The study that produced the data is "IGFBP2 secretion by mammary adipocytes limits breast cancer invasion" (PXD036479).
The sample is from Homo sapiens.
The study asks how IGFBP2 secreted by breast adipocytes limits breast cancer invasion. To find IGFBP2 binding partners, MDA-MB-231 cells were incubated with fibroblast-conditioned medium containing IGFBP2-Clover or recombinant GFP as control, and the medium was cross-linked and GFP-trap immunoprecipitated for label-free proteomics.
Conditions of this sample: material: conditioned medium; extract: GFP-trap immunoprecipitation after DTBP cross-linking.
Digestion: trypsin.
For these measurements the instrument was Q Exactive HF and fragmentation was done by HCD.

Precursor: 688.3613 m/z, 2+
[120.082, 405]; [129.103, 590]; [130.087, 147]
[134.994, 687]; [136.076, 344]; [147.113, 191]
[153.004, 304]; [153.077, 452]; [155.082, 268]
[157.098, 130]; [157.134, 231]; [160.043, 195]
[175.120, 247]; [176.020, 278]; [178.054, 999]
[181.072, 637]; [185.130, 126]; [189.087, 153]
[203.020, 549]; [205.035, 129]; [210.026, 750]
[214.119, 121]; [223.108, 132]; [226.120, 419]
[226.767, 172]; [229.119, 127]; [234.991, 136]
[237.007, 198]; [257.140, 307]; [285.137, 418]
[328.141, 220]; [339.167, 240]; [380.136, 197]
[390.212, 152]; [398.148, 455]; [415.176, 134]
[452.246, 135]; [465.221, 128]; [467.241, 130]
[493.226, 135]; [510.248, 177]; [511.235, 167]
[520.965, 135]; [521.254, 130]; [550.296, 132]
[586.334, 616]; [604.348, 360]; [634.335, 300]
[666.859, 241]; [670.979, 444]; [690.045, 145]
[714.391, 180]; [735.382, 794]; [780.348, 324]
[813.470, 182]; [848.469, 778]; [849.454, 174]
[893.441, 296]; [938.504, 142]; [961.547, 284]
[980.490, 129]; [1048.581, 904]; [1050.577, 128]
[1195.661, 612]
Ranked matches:
#1 (carb)-HFSLLTIMTNR, 90%
Mods: carbamylation on the N-terminus
Matched intensity: 32%
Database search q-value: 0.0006
Measured neutral mass: 1374.708 Da
Fragment ions: [(175.120, "y1 +R"), (390.212, "y3 +TN"), (521.254, "y4 +M"), (634.335, "y5 +I"), (735.382, "y6 +T"), (848.469, "y7 +L"), (961.547, "y8 +L"), (1048.581, "y9 +S"), (1195.661, "y10 +F"), (181.072, "b1 +(carb)-H"), (328.141, "b2 +F"), (415.176, "b3 +S"), (510.248, "b4-H2O"), (153.077, "a1"), (120.082, "immonium F")]